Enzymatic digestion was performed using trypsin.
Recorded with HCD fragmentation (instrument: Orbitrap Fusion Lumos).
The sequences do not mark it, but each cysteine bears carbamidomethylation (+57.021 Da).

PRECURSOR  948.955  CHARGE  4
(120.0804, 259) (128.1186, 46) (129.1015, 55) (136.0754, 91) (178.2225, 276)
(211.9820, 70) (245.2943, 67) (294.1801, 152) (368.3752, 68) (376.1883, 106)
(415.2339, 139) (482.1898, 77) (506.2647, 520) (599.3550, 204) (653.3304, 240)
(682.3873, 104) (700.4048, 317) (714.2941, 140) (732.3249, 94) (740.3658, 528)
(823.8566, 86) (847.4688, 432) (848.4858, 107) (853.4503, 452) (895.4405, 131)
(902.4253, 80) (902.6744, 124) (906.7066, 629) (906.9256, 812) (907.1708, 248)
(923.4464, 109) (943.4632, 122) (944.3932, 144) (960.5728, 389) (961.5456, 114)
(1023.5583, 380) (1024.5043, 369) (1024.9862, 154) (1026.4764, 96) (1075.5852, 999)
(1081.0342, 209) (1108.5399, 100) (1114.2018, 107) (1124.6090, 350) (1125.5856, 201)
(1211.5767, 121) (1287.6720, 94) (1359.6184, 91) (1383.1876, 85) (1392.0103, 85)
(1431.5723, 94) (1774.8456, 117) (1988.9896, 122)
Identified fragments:
y2	294.18
y4	506.26
y5	653.33
y6	740.37
y7	853.45
y9	1023.56
y10	1124.61
y11	1287.67
y24++	1359.62
b5	599.36
b6	700.40
b7	847.47
b9	1075.59
y1-H2O	129.10
b6-H2O	682.39
b7-H2O++	415.23
int(FID)	376.19
imm F	120.08
imm Y	136.08
ID: RETVLTFIDPEGSEVDMVEENDYTGIISFPDFK
Assignment confidence: good
PTMs: none
Theoretical neutral mass: 3791.7764 Da
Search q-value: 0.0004
Measured neutral mass: 3791.791 Da